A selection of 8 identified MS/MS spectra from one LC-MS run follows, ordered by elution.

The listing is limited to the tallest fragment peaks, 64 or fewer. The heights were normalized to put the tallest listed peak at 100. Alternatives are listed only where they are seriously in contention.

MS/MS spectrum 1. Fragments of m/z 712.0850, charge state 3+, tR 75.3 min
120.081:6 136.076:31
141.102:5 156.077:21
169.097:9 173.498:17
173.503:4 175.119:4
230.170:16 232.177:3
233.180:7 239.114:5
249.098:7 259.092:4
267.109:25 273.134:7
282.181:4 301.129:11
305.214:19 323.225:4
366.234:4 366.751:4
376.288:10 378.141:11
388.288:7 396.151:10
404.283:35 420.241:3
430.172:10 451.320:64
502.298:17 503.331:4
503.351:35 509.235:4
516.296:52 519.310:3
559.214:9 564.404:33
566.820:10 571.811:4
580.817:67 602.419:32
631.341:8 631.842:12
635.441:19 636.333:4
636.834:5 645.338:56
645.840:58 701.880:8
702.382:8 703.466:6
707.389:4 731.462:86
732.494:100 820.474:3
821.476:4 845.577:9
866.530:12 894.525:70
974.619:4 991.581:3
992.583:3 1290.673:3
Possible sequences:
1) (+304.21)-VVVEYHEELPALK(+304.21), very strong
Mods: a TMTpro tag on the N-terminus and a TMTpro tag on K13
Formula: C87[13C]14H162N18[15N]4O27
Bonds covered: 12 of 12
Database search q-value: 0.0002
Protein match: Nuclear cap-binding protein subunit 3 (Ncbp3, D3ZXL5)
Residues: 364-376
Neutral mass: 2133.233 Da
Fragment matches: 732.494 -> y_4, 731.462 -> b_4, 894.525 -> b_5, 580.817 -> b_7 2+, 451.320 -> y_1, 645.840 -> b_8 2+ iso1, 645.338 -> b_8 2+, 516.296 -> b_6 2+, 404.283 -> b_1, 503.351 -> b_2, 564.404 -> y_2, 602.419 -> b_3, 136.076 -> immonium Y, 267.109 -> int(HE), 305.214 -> cleaved tag, 635.441 -> y_3, 866.530 -> a_5, 378.141 -> int(HEE-H2O), 301.129 -> int(YH), 396.151 -> int(HEE), 376.288 -> a_1, 430.172 -> int(EYH), 169.097 -> int(PA), 845.577 -> y_5, 559.214 -> int(EYHE), 702.382 -> b_9 2+ iso1, 701.880 -> b_9 2+, 273.134 -> int(YH-CO), 249.098 -> int(HE-H2O), 703.466 -> a_4, 239.114 -> int(HE-CO), 636.834 -> b_8-H2O 2+ iso1, 141.102 -> int(PA-CO), 259.092 -> int(EE), 509.235 -> int(HEEL), 366.751 -> y_4 2+, 974.619 -> y_6, 636.333 -> b_8-H2O 2+, 571.811 -> b_7-H2O 2+, 282.181 -> int(LPA)

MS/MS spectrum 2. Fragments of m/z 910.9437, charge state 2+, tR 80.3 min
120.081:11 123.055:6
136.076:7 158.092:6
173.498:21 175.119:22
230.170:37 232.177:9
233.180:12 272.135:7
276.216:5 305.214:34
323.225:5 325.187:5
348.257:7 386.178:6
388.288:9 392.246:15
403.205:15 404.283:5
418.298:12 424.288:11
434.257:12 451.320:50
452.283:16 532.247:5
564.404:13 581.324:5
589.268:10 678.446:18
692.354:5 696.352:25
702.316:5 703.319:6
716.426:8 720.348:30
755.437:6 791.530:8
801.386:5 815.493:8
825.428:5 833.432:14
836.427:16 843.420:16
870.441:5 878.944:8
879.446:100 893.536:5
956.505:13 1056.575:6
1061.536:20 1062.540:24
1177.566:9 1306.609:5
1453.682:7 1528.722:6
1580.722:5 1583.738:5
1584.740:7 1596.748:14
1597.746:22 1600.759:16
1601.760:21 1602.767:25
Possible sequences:
1) (+304.21)-FEDFLVSM(+15.99)ENNR, very strong
Mods: a TMTpro tag on the N-terminus and oxidation on M8
Formula: C73[13C]7H122N18[15N]2O26S
Bonds covered: 8 of 11
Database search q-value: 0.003
Neutral mass: 1819.873 Da
Fragment matches: 305.214 -> cleaved tag, 696.352 -> b_3, 1062.540 -> y_9-CH4SO iso1, 175.119 -> y_1, 1061.536 -> y_9-CH4SO, 843.420 -> b_4, 452.283 -> b_1, 403.205 -> y_3, 956.505 -> b_5, 120.081 -> immonium F, 424.288 -> a_1, 878.944 -> parent-CH4SO 2+, 272.135 -> y_2-NH3, 158.092 -> y_1-NH3, 386.178 -> y_3-NH3, 532.247 -> y_4, 702.316 -> y_6-CH4SO, 581.324 -> b_2, 801.386 -> y_7-CH4SO

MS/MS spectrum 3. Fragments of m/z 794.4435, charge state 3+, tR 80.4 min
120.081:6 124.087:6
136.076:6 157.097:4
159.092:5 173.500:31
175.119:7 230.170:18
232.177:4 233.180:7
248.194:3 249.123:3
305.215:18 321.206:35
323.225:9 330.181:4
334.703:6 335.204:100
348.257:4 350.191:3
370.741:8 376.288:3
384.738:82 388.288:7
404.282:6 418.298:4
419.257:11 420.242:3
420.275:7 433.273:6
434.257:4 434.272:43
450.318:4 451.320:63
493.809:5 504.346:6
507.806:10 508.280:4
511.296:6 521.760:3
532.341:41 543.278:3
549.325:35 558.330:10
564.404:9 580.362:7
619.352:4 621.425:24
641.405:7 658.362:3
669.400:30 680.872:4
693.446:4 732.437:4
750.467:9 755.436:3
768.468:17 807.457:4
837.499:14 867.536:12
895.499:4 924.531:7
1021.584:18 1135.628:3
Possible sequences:
1) (+304.21)-NLHVVFTMNPSSEGLK(+304.21), very strong
Mods: a TMTpro tag on the N-terminus and a TMTpro tag on K16
Formula: C94[13C]14H175N23[15N]4O30S
Bonds covered: 15 of 15
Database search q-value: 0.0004
Neutral mass: 2380.309 Da
Fragment matches: 335.204 -> b_3 2+, 384.738 -> b_4 2+, 451.320 -> y_1, 434.272 -> b_5 2+, 532.341 -> b_2, 549.325 -> b_7-H2O 2+, 669.400 -> b_3, 621.425 -> y_3, 1021.584 -> y_7, 305.215 -> cleaved tag, 768.468 -> b_4, 837.499 -> y_5, 867.536 -> b_5, 419.257 -> b_1, 558.330 -> b_7 2+, 507.806 -> b_6 2+, 750.467 -> y_4, 564.404 -> y_2, 924.531 -> y_6, 641.405 -> a_3, 511.296 -> y_7 2+, 504.346 -> a_2, 120.081 -> immonium F, 680.872 -> b_9 2+, 249.123 -> int(FT), 1135.628 -> y_8

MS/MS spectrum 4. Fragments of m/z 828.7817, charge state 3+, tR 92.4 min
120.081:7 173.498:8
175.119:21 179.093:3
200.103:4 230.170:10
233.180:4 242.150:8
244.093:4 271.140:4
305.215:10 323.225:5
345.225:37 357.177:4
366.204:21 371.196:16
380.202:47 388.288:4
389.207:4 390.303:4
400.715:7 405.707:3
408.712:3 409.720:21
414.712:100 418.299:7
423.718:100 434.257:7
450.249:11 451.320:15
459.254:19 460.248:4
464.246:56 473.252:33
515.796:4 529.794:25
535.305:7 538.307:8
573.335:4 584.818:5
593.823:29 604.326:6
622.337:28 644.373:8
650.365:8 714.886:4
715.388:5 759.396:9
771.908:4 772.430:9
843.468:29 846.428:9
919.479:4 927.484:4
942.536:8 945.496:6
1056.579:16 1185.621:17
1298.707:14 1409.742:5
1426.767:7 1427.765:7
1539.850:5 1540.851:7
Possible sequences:
1) (+304.21)-ETSHSVLQLENVAQALDAVR, very strong
Mods: a TMTpro tag on the N-terminus
Formula: C100[13C]7H179N29[15N]2O36
Bonds covered: 18 of 19
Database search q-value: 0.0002
Protein match: FYVE and coiled-coil domain-containing protein 1 (Fyco1, D3Z9D2)
Residues: 326-345
Neutral mass: 2483.323 Da
Fragment matches: 423.718 -> b_5 2+, 414.712 -> b_5-H2O 2+, 464.246 -> b_6-H2O 2+, 380.202 -> b_4 2+, 345.225 -> y_3, 473.252 -> b_6 2+, 843.468 -> y_8, 593.823 -> b_8 2+, 622.337 -> b_3, 529.794 -> b_7 2+, 175.119 -> y_1, 1185.621 -> y_11, 1056.579 -> y_10, 371.196 -> b_4-H2O 2+, 1298.707 -> y_12, 305.215 -> cleaved tag, 759.396 -> b_4, 772.430 -> y_7, 846.428 -> b_5, 650.365 -> b_9 2+, 644.373 -> y_6, 942.536 -> y_9, 242.150 -> int(LQ), 1427.765 -> y_13 iso1, 1540.851 -> y_14 iso1, 535.305 -> b_2, 1426.767 -> y_13, 434.257 -> b_1, 945.496 -> b_6, 604.326 -> b_3-H2O, 1539.850 -> y_14, 715.388 -> b_10 2+ iso1, 1409.742 -> y_13-NH3, 584.818 -> b_8-H2O 2+, 927.484 -> b_6-H2O, 460.248 -> y_4, 200.103 -> int(AQ), 771.908 -> b_11 2+, 357.177 -> int(LEN), 573.335 -> y_5, 271.140 -> int(AQA), 244.093 -> int(EN), 714.886 -> b_10 2+

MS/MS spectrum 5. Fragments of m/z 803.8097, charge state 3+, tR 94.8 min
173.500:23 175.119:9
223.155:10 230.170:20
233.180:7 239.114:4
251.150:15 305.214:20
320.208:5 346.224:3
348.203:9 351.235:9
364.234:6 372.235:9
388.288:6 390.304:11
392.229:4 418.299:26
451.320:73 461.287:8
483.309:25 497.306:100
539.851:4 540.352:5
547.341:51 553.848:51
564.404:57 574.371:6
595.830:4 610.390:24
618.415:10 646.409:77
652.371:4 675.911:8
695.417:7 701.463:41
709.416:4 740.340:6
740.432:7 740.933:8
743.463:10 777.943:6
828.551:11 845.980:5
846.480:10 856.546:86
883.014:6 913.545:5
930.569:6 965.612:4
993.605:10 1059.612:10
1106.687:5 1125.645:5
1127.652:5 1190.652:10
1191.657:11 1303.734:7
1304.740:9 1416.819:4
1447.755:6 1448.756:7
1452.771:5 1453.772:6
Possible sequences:
1) (+304.21)-IEVPLHLLMEQTHLK(+304.21), very strong
Mods: a TMTpro tag on the N-terminus and a TMTpro tag on K15
Formula: C98[13C]14H187N23[15N]4O28S
Bonds covered: 13 of 14
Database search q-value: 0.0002
Protein match: Heat shock protein 105 kDa (Hsph1, Q66HA8)
Residues: 317-331
Neutral mass: 2408.407 Da
Fragment matches: 497.306 -> b_6 2+, 856.546 -> b_5, 646.409 -> b_3, 451.320 -> y_1, 564.404 -> y_2, 547.341 -> b_2, 553.848 -> b_7 2+, 701.463 -> y_3, 418.299 -> b_1, 610.390 -> b_8 2+, 305.214 -> cleaved tag, 251.150 -> int(LH), 390.304 -> a_1, 1191.657 -> y_7 iso1, 828.551 -> a_5, 743.463 -> b_4, 618.415 -> a_3, 993.605 -> b_6, 223.155 -> int(LH-CO), 1059.612 -> y_6, 1190.652 -> y_7, 348.203 -> int(PLH), 351.235 -> y_3 2+, 1304.740 -> y_8 iso1, 740.933 -> b_10 2+ iso1, 675.911 -> b_9 2+, 461.287 -> int(PLHL), 1303.734 -> y_8, 740.432 -> b_10 2+, 930.569 -> y_5, 574.371 -> int(PLHLL), 364.234 -> int(LHL), 1106.687 -> b_7, 913.545 -> y_5-NH3, 845.980 -> b_12-H2O 2+, 595.830 -> y_7 2+, 1416.819 -> y_9, 239.114 -> int(TH), 965.612 -> a_6, 652.371 -> y_8 2+

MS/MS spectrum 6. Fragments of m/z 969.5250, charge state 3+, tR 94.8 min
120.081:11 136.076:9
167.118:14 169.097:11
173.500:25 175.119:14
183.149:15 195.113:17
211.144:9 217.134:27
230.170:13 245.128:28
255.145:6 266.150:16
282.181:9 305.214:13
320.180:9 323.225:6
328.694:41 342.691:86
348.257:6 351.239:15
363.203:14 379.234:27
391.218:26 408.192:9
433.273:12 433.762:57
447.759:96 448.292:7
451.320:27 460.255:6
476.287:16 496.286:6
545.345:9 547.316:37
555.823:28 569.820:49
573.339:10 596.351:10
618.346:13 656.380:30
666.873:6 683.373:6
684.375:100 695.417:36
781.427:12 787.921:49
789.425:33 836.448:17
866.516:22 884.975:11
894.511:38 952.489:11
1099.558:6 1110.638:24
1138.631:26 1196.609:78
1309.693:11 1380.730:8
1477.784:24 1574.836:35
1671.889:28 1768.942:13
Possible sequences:
1) (+304.21)-QNHPLPFPPPPALPFYPASVYPR, very strong
Mods: a TMTpro tag on the N-terminus
Formula: C136[13C]7H205N31[15N]2O32
Bonds covered: 17 of 22
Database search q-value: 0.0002
Neutral mass: 2905.553 Da
Fragment matches: 684.375 -> b_3, 447.759 -> b_5 2+, 342.691 -> b_3 2+, 1196.609 -> y_10, 787.921 -> y_14 2+, 569.820 -> b_7 2+, 894.511 -> b_5, 547.316 -> b_2, 1574.836 -> y_14, 789.425 -> y_7, 656.380 -> a_3, 245.128 -> int(PF), 1671.889 -> y_15, 217.134 -> int(PF-CO), 379.234 -> int(PPAL), 1138.631 -> b_7, 391.218 -> b_4 2+, 1110.638 -> a_7, 1477.784 -> y_13, 866.516 -> a_5, 195.113 -> int(PP), 836.448 -> y_15 2+, 476.287 -> int(PPPAL), 266.150 -> int(PPA), 183.149 -> int(PL-CO), 175.119 -> y_1, 167.118 -> int(PP-CO), 363.203 -> int(PPPA), 1768.942 -> y_16, 305.214 -> cleaved tag, 618.346 -> b_8 2+, 781.427 -> b_4, 433.273 -> b_1, 120.081 -> immonium F, 952.489 -> y_8, 169.097 -> int(PA), 884.975 -> y_16 2+, 1309.693 -> y_11, 573.339 -> int(PPPPAL), 211.144 -> int(PL), 408.192 -> int(PFY), 282.181 -> int(PAL), 136.076 -> immonium Y, 1380.730 -> y_12, 460.255 -> int(PPPPA), 1099.558 -> y_9, 666.873 -> b_9 2+, 496.286 -> b_6 2+, 255.145 -> y_2-NH3

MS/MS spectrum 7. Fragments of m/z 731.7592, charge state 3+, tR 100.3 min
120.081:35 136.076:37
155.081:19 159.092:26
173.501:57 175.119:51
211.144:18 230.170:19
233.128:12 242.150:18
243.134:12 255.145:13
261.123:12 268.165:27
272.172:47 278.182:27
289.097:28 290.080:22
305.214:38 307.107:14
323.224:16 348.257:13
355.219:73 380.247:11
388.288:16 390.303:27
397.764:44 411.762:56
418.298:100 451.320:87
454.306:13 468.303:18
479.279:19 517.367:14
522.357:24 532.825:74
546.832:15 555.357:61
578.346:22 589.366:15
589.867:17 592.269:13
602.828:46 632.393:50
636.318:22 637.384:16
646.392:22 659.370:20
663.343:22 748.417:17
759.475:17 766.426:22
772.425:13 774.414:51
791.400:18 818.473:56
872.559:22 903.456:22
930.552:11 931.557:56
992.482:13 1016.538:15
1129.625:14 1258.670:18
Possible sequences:
1) (+304.21)-LHPGLLELLEPYLEPR, very strong
Mods: a TMTpro tag on the N-terminus
Formula: C97[13C]7H166N22[15N]2O27
Bonds covered: 11 of 15
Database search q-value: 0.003
Protein match: Torsin-3A (Tor3a, Q5M936)
Residues: 238-253
Neutral mass: 2192.256 Da
Fragment matches: 418.298 -> b_1, 532.825 -> b_7 2+, 355.219 -> b_4 2+, 555.357 -> b_2, 411.762 -> b_5 2+, 774.414 -> y_6, 175.119 -> y_1, 272.172 -> y_2, 305.214 -> cleaved tag, 136.076 -> immonium Y, 390.303 -> a_1, 278.182 -> b_2 2+, 268.165 -> int(PGL), 903.456 -> y_7, 468.303 -> b_6 2+, 1258.670 -> y_10, 589.867 -> b_8 2+ iso1, 1016.538 -> y_8, 589.366 -> b_8 2+, 1129.625 -> y_9, 255.145 -> y_2-NH3

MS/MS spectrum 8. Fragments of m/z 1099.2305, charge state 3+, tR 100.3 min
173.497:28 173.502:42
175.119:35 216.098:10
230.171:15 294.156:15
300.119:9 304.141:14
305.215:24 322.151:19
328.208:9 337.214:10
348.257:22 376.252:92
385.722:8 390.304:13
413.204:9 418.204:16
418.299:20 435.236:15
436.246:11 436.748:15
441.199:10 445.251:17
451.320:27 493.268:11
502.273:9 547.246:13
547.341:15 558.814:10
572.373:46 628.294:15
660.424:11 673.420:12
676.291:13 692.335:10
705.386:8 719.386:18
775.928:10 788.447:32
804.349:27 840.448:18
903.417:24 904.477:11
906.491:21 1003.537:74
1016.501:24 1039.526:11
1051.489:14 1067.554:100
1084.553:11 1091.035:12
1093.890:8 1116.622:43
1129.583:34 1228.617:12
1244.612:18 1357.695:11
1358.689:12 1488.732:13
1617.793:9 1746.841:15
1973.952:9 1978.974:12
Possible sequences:
1) (+304.21)-APVTDTNIPSHLEQMLDILVQEENER, very strong
Mods: a TMTpro tag on the N-terminus
Formula: C135[13C]7H232N36[15N]2O49S
Bonds covered: 20 of 25
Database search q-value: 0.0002
Protein match: FHF complex subunit HOOK interacting protein 2A (Fhip2a, D4A3I5)
Residues: 77-102
Neutral mass: 3294.670 Da
Fragment matches: 376.252 -> b_1, 1003.537 -> b_7, 572.373 -> b_3, 1116.622 -> b_8, 175.119 -> y_1, 1129.583 -> y_9, 788.447 -> b_5, 804.349 -> y_6, 903.417 -> y_7, 1016.501 -> y_8, 305.215 -> cleaved tag, 348.257 -> a_1, 322.151 -> int(PSH), 1244.612 -> y_10, 719.386 -> b_11 2+, 840.448 -> b_13 2+, 418.204 -> y_3, 628.294 -> int(PVTDTN), 435.236 -> int(IPSH), 304.141 -> int(PSH-H2O), 1488.732 -> y_12, 547.246 -> y_4, 676.291 -> y_5, 1358.689 -> y_11 iso1, 673.420 -> b_4, 904.477 -> b_14 2+, 1357.695 -> y_11, 216.098 -> int(TN), 692.335 -> int(PSHLEQ), 775.928 -> b_12 2+, 413.204 -> int(PVTD)

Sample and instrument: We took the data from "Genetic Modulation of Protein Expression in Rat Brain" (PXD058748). Species sampled: Rattus norvegicus. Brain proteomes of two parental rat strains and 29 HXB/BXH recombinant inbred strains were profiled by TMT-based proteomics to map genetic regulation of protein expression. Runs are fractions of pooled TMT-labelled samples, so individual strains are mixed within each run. Recorded for this sample: material: whole brain. Proteins were subjected to digestion with trypsin. These are HCD spectra acquired on Orbitrap Fusion.